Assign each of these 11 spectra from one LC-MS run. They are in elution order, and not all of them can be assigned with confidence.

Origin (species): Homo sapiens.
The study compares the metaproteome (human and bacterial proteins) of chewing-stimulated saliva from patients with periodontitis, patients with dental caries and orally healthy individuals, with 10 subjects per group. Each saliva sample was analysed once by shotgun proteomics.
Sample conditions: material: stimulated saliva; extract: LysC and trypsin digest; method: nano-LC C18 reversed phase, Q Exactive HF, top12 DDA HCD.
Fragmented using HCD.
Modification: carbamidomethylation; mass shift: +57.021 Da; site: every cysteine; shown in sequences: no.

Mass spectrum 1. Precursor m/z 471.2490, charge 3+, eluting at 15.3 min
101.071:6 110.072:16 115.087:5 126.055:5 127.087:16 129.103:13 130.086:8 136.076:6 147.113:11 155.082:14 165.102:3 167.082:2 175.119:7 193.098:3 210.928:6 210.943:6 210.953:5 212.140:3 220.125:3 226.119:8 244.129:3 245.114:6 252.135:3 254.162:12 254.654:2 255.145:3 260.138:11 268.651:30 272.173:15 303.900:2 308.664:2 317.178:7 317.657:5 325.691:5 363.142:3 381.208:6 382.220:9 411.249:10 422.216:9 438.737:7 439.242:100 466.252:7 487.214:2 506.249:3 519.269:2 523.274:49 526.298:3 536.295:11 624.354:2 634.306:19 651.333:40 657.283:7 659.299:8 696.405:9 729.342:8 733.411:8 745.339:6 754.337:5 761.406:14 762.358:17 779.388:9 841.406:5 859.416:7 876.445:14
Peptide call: RPQGPPQQGGHPR (almost certain)
From protein: Salivary acidic proline-rich phosphoprotein 1/2 (PRH1, P02810)
Species: Homo sapiens
Stretches of unproven order: R1-P2, G10-H11
Annotation:
101.07,Q immonium
110.07,H immonium
127.09,int. GP-CO
155.08,int. GP
175.12,y1
220.13,b4^2
226.12,int. PQ
252.14,int. GPP
254.16,b2
255.15,y2-NH3
260.14,b5-NH3^2
268.65,b5^2
272.17,y2
308.66,b6-NH3^2
317.18,b6^2
317.66,y6-NH3^2
381.21,b7^2
382.22,b3
411.25,a4
422.22,b4-NH3
439.24,b4
466.25,y4
506.25,y5-NH3
519.27,b5-NH3
523.27,y5
536.30,b5
634.31,y6-NH3
651.33,y6
733.41,a7
761.41,b7
762.36,y7-NH3
779.39,y7
859.42,y8-NH3
876.45,y8

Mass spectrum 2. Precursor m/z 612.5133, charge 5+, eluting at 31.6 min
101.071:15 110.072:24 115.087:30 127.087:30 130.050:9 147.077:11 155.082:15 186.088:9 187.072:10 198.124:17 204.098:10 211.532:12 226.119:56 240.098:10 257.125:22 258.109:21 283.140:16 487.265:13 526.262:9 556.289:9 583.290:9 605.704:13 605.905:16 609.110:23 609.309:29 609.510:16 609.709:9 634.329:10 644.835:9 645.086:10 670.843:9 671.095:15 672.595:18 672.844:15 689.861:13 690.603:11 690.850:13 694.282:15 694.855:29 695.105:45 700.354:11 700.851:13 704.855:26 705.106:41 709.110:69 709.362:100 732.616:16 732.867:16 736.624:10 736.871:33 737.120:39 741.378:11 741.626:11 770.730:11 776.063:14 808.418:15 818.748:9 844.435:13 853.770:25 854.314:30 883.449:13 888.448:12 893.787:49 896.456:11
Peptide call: PQGPPQQGGHPRPPRGRPQGPPQQGGHQQ (about even)
Annotation:
101.07,Q immonium
110.07,H immonium
130.05,y1-NH3
147.08,y1
198.12,a2
226.12,b2
257.13,y2-H2O
258.11,y2-NH3
283.14,b3
609.11,parent-NH3^5
609.31,parent-NH3^5+i
609.51,parent-NH3^5+2i
609.71,parent-NH3^5+3i
776.06,y22^3
818.75,y23^3
893.79,y25^3

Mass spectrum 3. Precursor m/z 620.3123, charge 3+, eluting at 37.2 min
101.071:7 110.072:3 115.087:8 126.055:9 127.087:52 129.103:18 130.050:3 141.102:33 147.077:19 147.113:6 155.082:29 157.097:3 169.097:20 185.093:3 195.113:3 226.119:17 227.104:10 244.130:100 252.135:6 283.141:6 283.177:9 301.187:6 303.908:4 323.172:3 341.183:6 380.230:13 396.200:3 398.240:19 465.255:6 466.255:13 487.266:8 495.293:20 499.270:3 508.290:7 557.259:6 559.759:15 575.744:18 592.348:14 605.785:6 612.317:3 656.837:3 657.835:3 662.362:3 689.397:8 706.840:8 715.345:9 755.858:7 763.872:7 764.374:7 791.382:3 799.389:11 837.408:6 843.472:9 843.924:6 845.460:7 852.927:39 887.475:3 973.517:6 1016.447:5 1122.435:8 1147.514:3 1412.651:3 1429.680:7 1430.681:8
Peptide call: GPPQQGGHQQ[Deamidated]GPPPPPPGK (about even); or GPPQQGGHQ[Deamidated]QGPPPPPPGK (less likely); or GPPQQ[Deamidated]GGHQQGPPPPPPGK (less likely); or GPPQ[Deamidated]QGGHQQGPPPPPPGK (less likely)
From protein: Salivary acidic proline-rich phosphoprotein 1/2 (PRH1, P02810)
Species: Homo sapiens
Annotation for the leading candidate:
101.07,Q immonium
110.07,H immonium
127.09,a2
129.10,y1-H2O
147.11,y1
155.08,b2
252.14,b3
283.18,y3-H2O
301.19,y3
323.17,int. PPQ
380.23,y4-H2O
398.24,y4
495.29,y5
592.35,y6
689.40,y7
843.47,y9
852.93,y17^2
1016.45,b10

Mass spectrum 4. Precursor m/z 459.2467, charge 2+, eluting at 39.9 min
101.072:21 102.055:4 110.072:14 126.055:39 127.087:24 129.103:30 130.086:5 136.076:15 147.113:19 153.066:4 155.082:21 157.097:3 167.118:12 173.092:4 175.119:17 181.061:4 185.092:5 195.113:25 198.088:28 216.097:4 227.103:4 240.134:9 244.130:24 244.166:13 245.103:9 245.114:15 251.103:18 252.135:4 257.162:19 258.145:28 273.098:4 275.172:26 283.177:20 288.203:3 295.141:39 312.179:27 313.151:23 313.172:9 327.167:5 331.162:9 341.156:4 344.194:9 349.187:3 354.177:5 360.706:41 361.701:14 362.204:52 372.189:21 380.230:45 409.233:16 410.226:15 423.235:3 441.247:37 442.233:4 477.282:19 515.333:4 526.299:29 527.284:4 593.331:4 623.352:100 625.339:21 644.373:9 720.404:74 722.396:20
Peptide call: [Carbamyl]-GPPPPGQPK (almost certain)
Stretches of unproven order: P5-Q7
Annotation:
101.07,Q immonium
129.10,y1-H2O
130.09,y1-NH3
147.11,y1
198.09,b2
244.17,y2
252.14,int. PPG
295.14,b3
312.18,y6^2
349.19,int. PPPG
360.71,y7^2
409.23,y8^2
526.30,y5
623.35,y6
720.40,y7

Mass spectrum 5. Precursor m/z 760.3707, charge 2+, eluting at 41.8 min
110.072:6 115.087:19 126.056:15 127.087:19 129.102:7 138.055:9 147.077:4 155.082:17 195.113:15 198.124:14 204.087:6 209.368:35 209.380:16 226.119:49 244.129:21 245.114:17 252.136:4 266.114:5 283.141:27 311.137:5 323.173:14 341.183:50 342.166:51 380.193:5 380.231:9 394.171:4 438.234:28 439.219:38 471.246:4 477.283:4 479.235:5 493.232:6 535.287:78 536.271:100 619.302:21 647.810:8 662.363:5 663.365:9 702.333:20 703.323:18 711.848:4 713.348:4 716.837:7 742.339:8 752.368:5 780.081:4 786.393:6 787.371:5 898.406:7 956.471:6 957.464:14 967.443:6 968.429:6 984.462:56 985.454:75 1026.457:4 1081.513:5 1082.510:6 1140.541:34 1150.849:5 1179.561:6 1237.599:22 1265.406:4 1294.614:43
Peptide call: PQGPPQQ[Deamidated]GGHPPPPQ (highly likely); or PQGPPQ[Deamidated]QGGHPPPPQ (less likely)
From protein: Salivary acidic proline-rich phosphoprotein 1/2 (PRH1, P02810)
Species: Homo sapiens
Stretches of unproven order: P5-Q7, G8-H10
Annotation for the leading candidate:
110.07,H immonium
127.09,int. GP-CO
147.08,y1
155.08,int. GP
195.11,int. PP
198.12,a2
226.12,b2
244.13,y2
252.14,int. GPP
266.11,b3-NH3
283.14,b3
323.17,y3-H2O
341.18,y3
380.19,b4
438.23,y4
493.23,b10^2
535.29,y5
619.30,y12^2
647.81,y13^2
703.32,y14-NH3^2
711.85,y14^2
786.39,y8
898.41,y9-NH3
967.44,b10-H2O
968.43,b10-NH3
985.45,b10
1026.46,y10-NH3
1082.51,b11
1140.54,y11
1179.56,b12
1237.60,y12
1294.61,y13

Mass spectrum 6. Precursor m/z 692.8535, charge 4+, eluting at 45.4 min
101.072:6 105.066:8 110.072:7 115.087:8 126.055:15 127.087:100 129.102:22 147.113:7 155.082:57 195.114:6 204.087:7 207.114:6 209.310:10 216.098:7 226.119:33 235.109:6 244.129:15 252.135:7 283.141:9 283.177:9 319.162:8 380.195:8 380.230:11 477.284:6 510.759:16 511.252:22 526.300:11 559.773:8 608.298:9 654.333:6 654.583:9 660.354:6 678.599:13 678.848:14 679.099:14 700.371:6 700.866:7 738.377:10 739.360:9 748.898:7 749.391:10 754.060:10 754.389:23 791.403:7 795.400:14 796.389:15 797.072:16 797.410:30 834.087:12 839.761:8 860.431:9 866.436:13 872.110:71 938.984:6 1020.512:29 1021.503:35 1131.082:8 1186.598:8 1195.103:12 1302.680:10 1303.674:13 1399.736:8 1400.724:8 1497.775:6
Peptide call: GPPQQGGNRPQ[Deamidated]GPPPPGKPQGPPPQGDK (more likely than not); or GPPQQGGN[Deamidated]RPQGPPPPGKPQGPPPQGDK (less likely); or GPPQQGGNRPQGPPPPGKPQ[Deamidated]GPPPQGDK (less likely)
From protein: Basic salivary proline-rich protein 1 (PRB1, P04280)
Species: Homo sapiens
Annotation for the leading candidate:
101.07,Q immonium
127.09,a2
129.10,y1-H2O
147.11,y1
155.08,b2
195.11,int. PP
226.12,int. PQ
244.13,y2-H2O
252.14,b3
283.14,int. PQG
283.18,int. PGK
319.16,y3
380.20,b4
380.23,int. PPGK
477.28,int. PPPGK
510.76,y10^2
559.77,b11^2
654.33,y26^4
654.58,y26^4+i
678.60,y27^4
678.85,y27^4+i
679.10,y27^4+2i
700.37,y14^2
738.38,y7
748.90,y15^2
754.39,y23^3
795.40,y8
797.07,y24^3
797.41,y24^3+i
839.76,y25^3
866.44,b18-NH3^2
872.11,y26^3
938.98,y19^2
1020.51,y10
1131.08,y23^2
1186.60,y24-NH3^2
1195.10,y24^2
1302.68,y13
1303.67,y13+i
1399.74,y14

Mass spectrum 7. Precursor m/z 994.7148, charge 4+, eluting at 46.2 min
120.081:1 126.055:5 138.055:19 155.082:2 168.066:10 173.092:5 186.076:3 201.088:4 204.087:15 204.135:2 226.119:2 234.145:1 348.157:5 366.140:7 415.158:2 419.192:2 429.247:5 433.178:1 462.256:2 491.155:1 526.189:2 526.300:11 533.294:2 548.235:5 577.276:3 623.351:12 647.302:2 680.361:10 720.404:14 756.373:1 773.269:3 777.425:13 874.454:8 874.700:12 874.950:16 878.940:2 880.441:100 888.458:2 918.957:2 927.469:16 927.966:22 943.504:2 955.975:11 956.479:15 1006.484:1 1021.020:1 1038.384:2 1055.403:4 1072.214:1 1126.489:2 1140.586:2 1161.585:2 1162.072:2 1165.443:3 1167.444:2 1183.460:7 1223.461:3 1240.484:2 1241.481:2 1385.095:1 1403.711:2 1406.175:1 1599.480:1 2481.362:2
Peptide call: LGGQQSQPSAGDGNQDDGPQQGPPQQGGQQQQGPPPPQGK (highly likely)
Stretches of unproven order: L1-Q21, P24-Q26, G27-Q32, P37-Q38, G39-K40
Annotation:
204.14,y2
415.16,int. DGNQ
429.25,y4
526.30,y5
623.35,y6
720.40,y7
777.43,y8
878.94,y17^2
888.46,y9-NH3
918.96,y18-NH3^2
927.47,y18^2
927.97,y18^2+i
955.98,y19^2
956.48,y19^2+i
1403.71,y14

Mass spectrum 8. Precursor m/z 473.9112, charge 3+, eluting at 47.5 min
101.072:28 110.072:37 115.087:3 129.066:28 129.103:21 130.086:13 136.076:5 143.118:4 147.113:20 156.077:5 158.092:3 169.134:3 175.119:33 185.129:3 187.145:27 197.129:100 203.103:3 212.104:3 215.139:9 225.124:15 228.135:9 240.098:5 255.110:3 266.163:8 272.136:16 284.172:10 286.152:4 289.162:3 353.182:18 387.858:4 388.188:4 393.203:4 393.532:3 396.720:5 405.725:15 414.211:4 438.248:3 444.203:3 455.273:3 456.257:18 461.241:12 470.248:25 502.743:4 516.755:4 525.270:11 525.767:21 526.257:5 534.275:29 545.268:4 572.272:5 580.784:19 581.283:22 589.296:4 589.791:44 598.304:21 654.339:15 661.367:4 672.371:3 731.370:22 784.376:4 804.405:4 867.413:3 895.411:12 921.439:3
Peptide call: [Gln->pyro-Glu]-QIQQERPLCHK (almost certain)
From protein: Repetin (RPTN, Q6XPR3)
Species: Homo sapiens
Stretches of unproven order: Q1-I2, P7-L8
Annotation:
101.07,Q immonium
110.07,H immonium
129.10,y1-H2O
130.09,y1-NH3
147.11,y1
197.13,a2
225.12,b2
266.16,y2-H2O
284.17,y2
286.15,int. ER
353.18,b3
405.73,y6^2
414.21,int. QER
444.20,y3
461.24,y7-H2O^2
470.25,y7^2
525.27,y8-H2O^2
525.77,y8-NH3^2
534.28,y8^2
589.30,y9-H2O^2
589.79,y9-NH3^2
598.30,y9^2
654.34,y5

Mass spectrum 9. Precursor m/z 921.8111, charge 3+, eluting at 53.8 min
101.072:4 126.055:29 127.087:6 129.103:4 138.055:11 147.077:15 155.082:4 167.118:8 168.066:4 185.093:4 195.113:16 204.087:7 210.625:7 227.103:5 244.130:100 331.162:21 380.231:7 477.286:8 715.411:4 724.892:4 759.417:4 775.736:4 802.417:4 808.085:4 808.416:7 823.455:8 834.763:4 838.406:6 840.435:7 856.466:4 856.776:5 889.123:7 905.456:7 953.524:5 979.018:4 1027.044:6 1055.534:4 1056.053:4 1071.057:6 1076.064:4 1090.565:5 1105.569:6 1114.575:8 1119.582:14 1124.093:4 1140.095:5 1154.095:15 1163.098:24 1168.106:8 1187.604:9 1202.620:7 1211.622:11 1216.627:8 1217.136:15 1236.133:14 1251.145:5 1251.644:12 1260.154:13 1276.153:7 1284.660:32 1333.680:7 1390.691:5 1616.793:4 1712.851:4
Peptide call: PPPPPGKPQGPPPQGGRPQGPPQGQSPQ selected as M+1 (highly likely)
From protein: Salivary acidic proline-rich phosphoprotein 1/2 (PRH1, P02810)
Species: Homo sapiens
Stretches of unproven order: P5-G10, P12-Q14, G15-G20, P21-Q23, G24-Q25
Annotation:
101.07,Q immonium
127.09,int. PG-CO
147.08,y1
155.08,int. PG
167.12,a2
185.09,int. SP
195.11,b2
227.10,y2-NH3
244.13,y2
331.16,y3
380.23,int. PPGK
477.29,int. PPPGK
838.41,y8
856.78,y26^3
889.12,y27^3
905.46,y18^2
953.52,b10
1124.09,b23^2
1187.60,y24^2
1216.63,b25^2
1217.14,b25^2+i
1236.13,y25^2
1251.15,b26-H2O^2
1251.64,b26-NH3^2
1260.15,b26^2
1276.15,y26-NH3^2
1284.66,y26^2
1390.69,y14
1712.85,y17

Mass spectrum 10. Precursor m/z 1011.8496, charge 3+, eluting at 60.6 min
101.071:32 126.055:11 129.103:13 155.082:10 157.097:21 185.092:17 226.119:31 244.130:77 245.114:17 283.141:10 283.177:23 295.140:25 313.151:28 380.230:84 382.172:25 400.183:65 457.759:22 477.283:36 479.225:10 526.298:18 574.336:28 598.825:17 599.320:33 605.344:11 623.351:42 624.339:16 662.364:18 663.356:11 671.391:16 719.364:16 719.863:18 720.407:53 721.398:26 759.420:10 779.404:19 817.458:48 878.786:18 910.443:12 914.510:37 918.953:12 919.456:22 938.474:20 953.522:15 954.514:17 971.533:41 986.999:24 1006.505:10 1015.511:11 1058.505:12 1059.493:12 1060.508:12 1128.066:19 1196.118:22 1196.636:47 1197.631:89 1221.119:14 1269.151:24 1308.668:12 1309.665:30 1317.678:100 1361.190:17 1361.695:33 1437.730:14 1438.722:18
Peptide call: SPQSPPGKPQGPPPQGGNQPQ[Deamidated]GPPPPPGKPQ (more likely than not); or SPQSPPGKPQGPPPQGGNQ[Deamidated]PQGPPPPPGKPQ (less likely); or SPQSPPGKPQGPPPQGGN[Deamidated]QPQGPPPPPGKPQ (less likely); or SPQSPPGKPQGPPPQ[Deamidated]GGNQPQGPPPPPGKPQ (less likely)
From protein: Basic salivary proline-rich protein 1 (PRB1, P04280)
Species: Homo sapiens
Annotation for the leading candidate:
101.07,Q immonium
155.08,int. PG
157.10,a2
185.09,b2
226.12,y2-H2O
244.13,y2
283.14,int. PQG
283.18,int. PGK
295.14,b3-H2O
313.15,b3
380.23,int. PPGK
382.17,b4-H2O
400.18,b4
457.76,y9^2
477.28,int. PPGKP
479.23,b5-H2O
526.30,y5
574.34,int. PPPPGK
599.32,y12^2
605.34,int. PPGKPQ
623.35,y6
720.41,y7
779.40,b8
817.46,y8
910.44,b19-NH3^2
914.51,y9
918.95,b19^2
919.46,b19^2+i
938.47,y19^2
954.51,y10-NH3
971.53,y10
987.00,y20^2
1015.51,y21^2
1060.51,b22^2
1128.07,y23^2
1197.63,y12
1269.15,y26^2
1308.67,y13-NH3
1317.68,y27^2
1361.19,y28^2
1361.70,y28^2+i

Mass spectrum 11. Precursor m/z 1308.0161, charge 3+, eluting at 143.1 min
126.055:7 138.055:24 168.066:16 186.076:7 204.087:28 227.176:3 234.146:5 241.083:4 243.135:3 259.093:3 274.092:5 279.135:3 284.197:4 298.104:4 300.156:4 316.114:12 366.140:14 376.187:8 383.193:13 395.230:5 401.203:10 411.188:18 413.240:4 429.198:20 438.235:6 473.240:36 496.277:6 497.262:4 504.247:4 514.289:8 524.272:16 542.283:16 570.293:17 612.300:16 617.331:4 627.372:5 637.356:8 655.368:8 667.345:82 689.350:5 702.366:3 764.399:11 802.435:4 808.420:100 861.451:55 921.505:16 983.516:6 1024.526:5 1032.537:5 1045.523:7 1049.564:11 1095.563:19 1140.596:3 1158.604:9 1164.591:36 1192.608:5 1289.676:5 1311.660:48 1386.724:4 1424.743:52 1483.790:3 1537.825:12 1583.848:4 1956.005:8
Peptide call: HYKSM[Oxidation]DIVLTVTMVHGKEEGLILFDQIPVSSGFSK (about even); or HYKSMDIVLTVTM[Oxidation]VHGKEEGLILFDQIPVSSGFSK (about even)
From protein: Mucin-5B (MUC5B, Q9HC84)
Species: Homo sapiens
Annotation for the leading candidate:
234.15,y2
284.20,int. GLI
298.10,int. EEG-H2O
300.16,int. EGL
316.11,int. EEG
376.19,int. LFD
413.24,int. EGLI
429.20,int. EEGL
438.24,y4
504.25,int. LFDQ
612.30,y6
808.42,y8
921.51,y9
983.52,y18^2
1032.54,y10-NH3
1049.56,y10
1164.59,y11
1311.66,y12
1424.74,y13
1537.83,y14